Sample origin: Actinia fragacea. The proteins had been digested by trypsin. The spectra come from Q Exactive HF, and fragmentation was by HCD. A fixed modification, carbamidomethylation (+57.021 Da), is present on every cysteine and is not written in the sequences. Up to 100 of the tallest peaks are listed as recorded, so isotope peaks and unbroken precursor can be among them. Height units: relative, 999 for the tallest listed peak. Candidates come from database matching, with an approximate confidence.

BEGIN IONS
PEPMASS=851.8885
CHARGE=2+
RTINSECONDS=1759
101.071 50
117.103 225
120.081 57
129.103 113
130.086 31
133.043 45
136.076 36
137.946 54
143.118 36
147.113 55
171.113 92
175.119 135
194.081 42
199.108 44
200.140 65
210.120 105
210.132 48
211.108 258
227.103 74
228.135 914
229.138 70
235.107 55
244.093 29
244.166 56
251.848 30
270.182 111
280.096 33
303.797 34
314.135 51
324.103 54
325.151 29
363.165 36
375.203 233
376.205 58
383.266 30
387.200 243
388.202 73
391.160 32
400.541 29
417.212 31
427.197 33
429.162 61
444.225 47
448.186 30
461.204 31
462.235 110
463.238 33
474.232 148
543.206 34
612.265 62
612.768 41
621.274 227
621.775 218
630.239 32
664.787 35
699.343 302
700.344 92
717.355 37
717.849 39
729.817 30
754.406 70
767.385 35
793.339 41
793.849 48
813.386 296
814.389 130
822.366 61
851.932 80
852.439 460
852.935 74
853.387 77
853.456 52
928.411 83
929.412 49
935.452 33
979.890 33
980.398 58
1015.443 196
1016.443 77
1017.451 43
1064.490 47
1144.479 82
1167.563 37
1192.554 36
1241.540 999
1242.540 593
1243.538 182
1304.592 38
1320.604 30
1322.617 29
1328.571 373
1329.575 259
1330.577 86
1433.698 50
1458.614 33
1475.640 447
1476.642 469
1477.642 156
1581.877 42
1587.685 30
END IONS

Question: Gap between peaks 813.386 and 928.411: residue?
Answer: Here the gap is 115.025, a match for aspartate (D) with its residue mass of 115.027.

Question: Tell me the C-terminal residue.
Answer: Arginine, symbol R.

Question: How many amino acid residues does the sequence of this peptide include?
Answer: 15 residues long.

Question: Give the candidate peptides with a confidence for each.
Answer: VQFSPESDNPQSPDR
Probability correct: 99%

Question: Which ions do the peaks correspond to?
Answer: 1241.540: y11 | 228.135: b2 | 1242.540: y11+i | 1476.642: y13+i | 1475.640: y13 | 1328.571: y12 | 699.343: y6 | 813.386: y7 | 1329.575: y12+i | 211.108: b2-17 | 387.200: y3 | 375.203: b3 | 621.274: y11^2 | 621.775: y11^2+i | 1015.443: y9 | 1243.538: y11+2i | 1477.642: y13+2i | 474.232: y4 | 175.119: y1 | 814.389: y7+i | 462.235: b4 | 700.344: y6+i | 1330.577: y12+2i | 928.411: y8 | 1144.479: y10 | 1016.443: y9+i | 227.103: internal PE | 388.202: y3+i | 229.138: b2+i | 200.140: a2 | 612.265: y11-18^2 | 429.162: internal PESD | 376.205: b3+i | 120.081: immonium F | 235.107: internal FS | 314.135: internal SPE | 101.071: immonium Q | 929.412: y8+i | 444.225: b4-18 | 199.108: internal PE-28 | 1017.451: y9+2i | 612.768: y11-18^2+i | 363.165: internal QFS | 664.787: y12^2 | 543.206: internal PESDN | 463.238: b4+i | 427.197: internal NPQS | 1458.614: y13-17 | 461.204: internal FSPE | 729.817: y13-17^2

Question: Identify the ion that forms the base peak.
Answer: It is y11 at m/z 1241.540: the last 11 residues (PESDNPQSPDR), charge 1+.

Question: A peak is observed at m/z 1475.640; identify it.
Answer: The peak at m/z 1475.640 is the ion y13, which here means the last 13 residues (FSPESDNPQSPDR), charge 1+.

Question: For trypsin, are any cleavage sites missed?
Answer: No missed sites.

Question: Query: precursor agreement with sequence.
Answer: Taking 851.8870 as the calculated m/z, the error equals +1.8 ppm.